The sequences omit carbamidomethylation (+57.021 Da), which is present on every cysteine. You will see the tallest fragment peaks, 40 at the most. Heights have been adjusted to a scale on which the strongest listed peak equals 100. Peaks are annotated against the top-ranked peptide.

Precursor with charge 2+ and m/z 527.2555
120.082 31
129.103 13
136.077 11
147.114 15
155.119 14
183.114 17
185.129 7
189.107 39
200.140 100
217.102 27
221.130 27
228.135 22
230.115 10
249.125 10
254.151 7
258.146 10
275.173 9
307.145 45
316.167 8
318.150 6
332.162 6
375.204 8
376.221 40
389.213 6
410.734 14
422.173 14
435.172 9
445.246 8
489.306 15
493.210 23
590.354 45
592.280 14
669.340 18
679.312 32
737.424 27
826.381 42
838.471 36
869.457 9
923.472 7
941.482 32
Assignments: imm(F) 120.082 | y1-H2O 129.103 | y1 147.114 | a2 200.140 | b2 228.135 | internal-SVA 258.146 | y2 307.145 | b3 375.204 | y3 422.173 | y4 493.210 | y5 592.280 | y6 679.312 | y7 826.381
Assignment: NLFSVADCK (confident, 99%)
PTMs: only the fixed ones | Formula: C45H72N12O15S | Calculated mass: 1052.4961 Da | Precursor mass error: +0.3 ppm | Backbone bonds with an ion: 7 of 8 | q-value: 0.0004 | From protein: Eukaryotic translation initiation factor 3 subunit B (LOC113494682, A0A7E5VL21) | Taxon: Trichoplusia ni

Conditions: The origin of the sample is Trichoplusia ni. The sample: strain: High Five cells; material: purified recombinant human UBR4/KCMF1/CALM1 complex with copurified insect proteins; extract: HisTrap affinity and size-exclusion purification. The protease used was trypsin. MS2 spectra: HCD, acquired on Orbitrap Exploris 480.